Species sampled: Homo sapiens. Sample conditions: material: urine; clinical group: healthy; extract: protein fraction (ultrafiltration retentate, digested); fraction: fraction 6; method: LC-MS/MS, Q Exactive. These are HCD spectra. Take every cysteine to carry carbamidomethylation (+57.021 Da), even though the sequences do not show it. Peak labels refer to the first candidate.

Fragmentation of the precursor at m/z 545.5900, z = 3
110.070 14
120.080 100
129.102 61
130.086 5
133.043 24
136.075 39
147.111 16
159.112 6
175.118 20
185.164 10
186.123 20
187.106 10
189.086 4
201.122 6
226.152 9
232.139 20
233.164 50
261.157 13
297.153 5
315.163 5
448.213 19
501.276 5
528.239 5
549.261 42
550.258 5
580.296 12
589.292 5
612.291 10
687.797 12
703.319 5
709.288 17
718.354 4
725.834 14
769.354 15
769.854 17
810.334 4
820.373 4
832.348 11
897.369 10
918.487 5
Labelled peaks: 175.118: y1 +R, 232.139: y2 +G, 448.213: y4 +SE, 549.261: y5 +T, 709.288: y6 +C, 810.334: y7 +T, 897.369: y8 +S, 687.797: y12 2+, 261.157: b2 +FL, 233.164: a2, 186.123: internal-GK, 189.086: internal-ST, 297.153: internal-GKE-H2O, 315.163: internal-GKE, 120.080: imm(F), 133.043: imm(C(cam)), 136.075: imm(Y)
Top candidate: FLGKEYSTCTSEGR
Match confidence: 99%
Chemical formula: C69H107N19O25S | Monoisotopic mass: 1633.7406 Da | Matched intensity: 61% | Bonds covered: 8 of 13 | Source protein: Matrix metalloproteinase-9 (MMP9, P14780) | Protein positions: 353-366 | Taxon: Homo sapiens